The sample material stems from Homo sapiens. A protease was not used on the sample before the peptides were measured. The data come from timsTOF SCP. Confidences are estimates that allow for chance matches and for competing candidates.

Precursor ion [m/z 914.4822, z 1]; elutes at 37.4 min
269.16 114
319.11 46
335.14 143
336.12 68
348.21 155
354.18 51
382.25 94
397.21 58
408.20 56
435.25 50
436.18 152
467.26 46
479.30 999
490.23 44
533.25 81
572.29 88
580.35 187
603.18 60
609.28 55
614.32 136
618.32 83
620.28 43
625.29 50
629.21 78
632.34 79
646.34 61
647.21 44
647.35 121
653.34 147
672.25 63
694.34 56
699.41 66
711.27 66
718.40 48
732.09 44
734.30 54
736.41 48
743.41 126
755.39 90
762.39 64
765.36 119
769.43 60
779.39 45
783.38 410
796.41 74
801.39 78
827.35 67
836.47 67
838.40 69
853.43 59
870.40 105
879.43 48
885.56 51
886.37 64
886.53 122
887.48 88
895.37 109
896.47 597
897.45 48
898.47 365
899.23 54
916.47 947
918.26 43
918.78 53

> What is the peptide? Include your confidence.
{"NGYTPLHI": "99%"}

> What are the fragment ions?
y2	269.16
y3	382.25
y4	479.30
y5	580.35
y6	743.41
b3	335.14
b4	436.18
b5	533.25
b6	646.34
b7	783.38
b7-H2O	765.36
a6	618.32
a7	755.39
parent-H2O	896.47
parent-NH3	897.45
int PLH	348.21

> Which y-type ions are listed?
y2, y3, y4, y5 and y6.

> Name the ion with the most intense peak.
It is y4 at m/z 479.30: the last 4 residues (PLHI), charge 1+.